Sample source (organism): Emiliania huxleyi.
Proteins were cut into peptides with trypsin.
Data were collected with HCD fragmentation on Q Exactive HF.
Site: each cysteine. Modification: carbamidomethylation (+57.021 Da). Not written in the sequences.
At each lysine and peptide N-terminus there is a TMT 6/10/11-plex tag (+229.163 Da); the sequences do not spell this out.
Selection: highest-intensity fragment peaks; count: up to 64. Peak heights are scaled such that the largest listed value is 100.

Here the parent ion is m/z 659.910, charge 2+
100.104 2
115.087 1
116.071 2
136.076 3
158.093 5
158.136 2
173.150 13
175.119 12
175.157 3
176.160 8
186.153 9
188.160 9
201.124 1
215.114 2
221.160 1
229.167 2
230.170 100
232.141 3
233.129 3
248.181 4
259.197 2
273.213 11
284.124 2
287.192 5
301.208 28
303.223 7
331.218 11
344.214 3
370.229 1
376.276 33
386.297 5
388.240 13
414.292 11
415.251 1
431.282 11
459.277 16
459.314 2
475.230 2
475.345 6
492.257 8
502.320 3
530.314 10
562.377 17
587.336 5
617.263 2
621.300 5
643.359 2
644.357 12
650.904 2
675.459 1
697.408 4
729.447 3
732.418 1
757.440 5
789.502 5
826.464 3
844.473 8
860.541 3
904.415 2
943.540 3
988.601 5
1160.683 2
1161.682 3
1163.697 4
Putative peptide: TGAAGGISVK
How sure: 0.99
Modified residues: only the fixed ones
Theoretical neutral mass: 1317.8022 Da
Share of listed intensity explained: 60%
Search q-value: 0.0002
Measured neutral mass: 1317.805 Da
Residues whose order the peaks leave open: none
Peak assignments: 230.170 intact tag, 303.223 a1, 331.218 b1, 370.229 b2-H2O, 376.276 y1, 388.240 b2, 431.282 a3, 459.277 b3, 475.345 y2, 502.320 a4, 530.314 b4, 562.377 y3, 587.336 b5, 644.357 b6, 650.904 precursor-H2O^2, 675.459 y4, 729.447 a7, 757.440 b7, 789.502 y6, 826.464 b8-H2O, 844.473 b8, 860.541 y7, 943.540 b9, 988.601 y9